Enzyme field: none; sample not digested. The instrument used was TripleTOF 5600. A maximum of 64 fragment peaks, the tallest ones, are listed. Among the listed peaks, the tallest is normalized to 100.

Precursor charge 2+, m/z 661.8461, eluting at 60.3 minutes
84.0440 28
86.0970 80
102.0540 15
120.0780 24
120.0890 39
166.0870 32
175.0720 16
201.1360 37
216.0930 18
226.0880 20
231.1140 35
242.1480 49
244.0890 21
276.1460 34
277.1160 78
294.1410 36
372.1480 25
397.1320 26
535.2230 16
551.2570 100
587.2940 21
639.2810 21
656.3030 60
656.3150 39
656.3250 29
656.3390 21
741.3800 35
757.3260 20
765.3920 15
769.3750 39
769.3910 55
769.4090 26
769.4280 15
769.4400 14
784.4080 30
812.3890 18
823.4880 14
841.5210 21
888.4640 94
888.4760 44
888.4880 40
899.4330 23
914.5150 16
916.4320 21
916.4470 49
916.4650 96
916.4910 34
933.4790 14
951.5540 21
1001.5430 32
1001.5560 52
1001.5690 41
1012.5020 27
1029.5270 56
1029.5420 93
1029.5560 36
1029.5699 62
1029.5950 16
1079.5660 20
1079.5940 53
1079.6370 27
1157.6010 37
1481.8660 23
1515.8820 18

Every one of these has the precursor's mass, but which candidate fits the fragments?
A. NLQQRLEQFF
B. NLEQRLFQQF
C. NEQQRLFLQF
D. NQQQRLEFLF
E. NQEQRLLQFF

Answer: C
For the b and y ions, the match counts are 2 for A, 4 for B, 12 for C, 2 for D and 7 for E.

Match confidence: 0.99
Peak labels: {"y1": 166.0870, "y2": 294.1410, "y6": 823.4880, "y7": 951.5540, "y8": 1079.5940, "b2": 244.0890, "b3": 372.1480, "b5": 656.3150, "b6": 769.3910, "b7": 916.4650, "b8": 1029.5420, "b9": 1157.6010, "y2-NH3": 277.1160, "b5-NH3": 639.2810, "b7-NH3": 899.4330, "b8-NH3": 1012.5020, "a7": 888.4640, "a8": 1001.5430, "Imm-E-H2O": 84.0440, "Imm-L/I": 86.0970, "Imm-E": 102.0540, "Imm-F": 120.0780}